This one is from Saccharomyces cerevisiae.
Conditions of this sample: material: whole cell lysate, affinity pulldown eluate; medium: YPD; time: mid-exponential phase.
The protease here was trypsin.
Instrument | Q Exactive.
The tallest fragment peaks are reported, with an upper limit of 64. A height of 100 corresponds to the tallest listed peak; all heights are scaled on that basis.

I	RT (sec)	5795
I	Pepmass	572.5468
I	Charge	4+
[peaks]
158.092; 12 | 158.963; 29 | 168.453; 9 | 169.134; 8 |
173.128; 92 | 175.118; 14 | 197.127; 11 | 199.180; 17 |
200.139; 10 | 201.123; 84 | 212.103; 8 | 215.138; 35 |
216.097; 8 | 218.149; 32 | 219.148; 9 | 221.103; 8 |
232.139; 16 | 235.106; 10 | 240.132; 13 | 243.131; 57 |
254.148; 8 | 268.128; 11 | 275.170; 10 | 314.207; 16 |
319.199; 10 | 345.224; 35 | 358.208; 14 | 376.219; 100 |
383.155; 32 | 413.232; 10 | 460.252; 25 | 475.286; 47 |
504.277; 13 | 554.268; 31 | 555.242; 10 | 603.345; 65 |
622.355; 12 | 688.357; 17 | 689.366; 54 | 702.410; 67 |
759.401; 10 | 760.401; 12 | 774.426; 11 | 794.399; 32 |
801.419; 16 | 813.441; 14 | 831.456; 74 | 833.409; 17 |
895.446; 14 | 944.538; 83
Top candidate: KFHQAGINVHM(ox)LTGDFVGTAK (prob. 90%)
Molecular formula: C102H159N29O29S; Calculated mass: 2286.1579 Da; Precursor mass error: +0.1 ppm; Explained intensity: 28%; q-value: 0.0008; Measured neutral mass: 2286.158 Da; Order taken from the database: K1-H3, Q4-L12, G14-D15, A20-K21
Assignments: y2-H2O 200.139, y2-NH3 201.123, y2 218.149, y3 319.199, y4-H2O 358.208, y4 376.219, b3 413.232, y5 475.286, y6 622.355, y8 794.399, b15²⁺ 833.409, y9 895.446